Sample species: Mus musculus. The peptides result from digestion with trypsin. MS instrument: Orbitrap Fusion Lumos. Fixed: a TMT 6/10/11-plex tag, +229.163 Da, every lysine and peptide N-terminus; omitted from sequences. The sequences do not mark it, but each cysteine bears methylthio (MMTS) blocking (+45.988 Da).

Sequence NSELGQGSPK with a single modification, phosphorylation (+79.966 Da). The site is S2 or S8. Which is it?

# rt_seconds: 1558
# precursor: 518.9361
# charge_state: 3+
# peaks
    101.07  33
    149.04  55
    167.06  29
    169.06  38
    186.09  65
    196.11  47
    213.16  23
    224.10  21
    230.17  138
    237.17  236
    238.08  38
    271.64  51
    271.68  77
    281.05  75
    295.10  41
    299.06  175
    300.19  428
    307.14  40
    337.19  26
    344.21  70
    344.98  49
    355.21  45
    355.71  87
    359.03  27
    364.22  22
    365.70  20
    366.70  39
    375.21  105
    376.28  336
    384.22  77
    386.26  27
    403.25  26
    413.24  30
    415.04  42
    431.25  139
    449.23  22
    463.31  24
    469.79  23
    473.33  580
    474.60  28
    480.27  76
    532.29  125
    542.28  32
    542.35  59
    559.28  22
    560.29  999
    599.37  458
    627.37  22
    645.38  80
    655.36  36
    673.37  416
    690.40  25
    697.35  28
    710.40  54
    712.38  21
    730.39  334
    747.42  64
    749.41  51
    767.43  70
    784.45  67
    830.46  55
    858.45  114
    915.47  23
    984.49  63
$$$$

S8 fits b3+ at 560.29, b4+ at 673.37 and b5+ at 730.39; the alternative, S2, fails to. The modification is located at S8, i.e. NSELGQGS(ph)PK.

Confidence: confident, 99%
Matched peaks: {"560.29": "b3+", "473.33": "y2+", "599.37": "y4-H3PO4+", "300.19": "y4-H3PO4++", "673.37": "b4+", "376.28": "y1+", "730.39": "b5+", "237.17": "y2++", "431.25": "b2+", "230.17": "tag ion", "532.29": "a3+", "858.45": "b6+", "645.38": "a4+", "271.68": "y3-H3PO4++", "344.21": "b1+", "784.45": "y6-H3PO4+", "186.09": "int GQ", "984.49": "b8-H3PO4+", "542.35": "y3-H3PO4+", "830.46": "a6+", "655.36": "b4-H2O+", "101.07": "Q immonium", "542.28": "b3-H2O+", "413.24": "b2-H2O+", "697.35": "y4+", "403.25": "a2+", "915.47": "b7+", "364.22": "y5-H3PO4++", "712.38": "b5-H2O+"}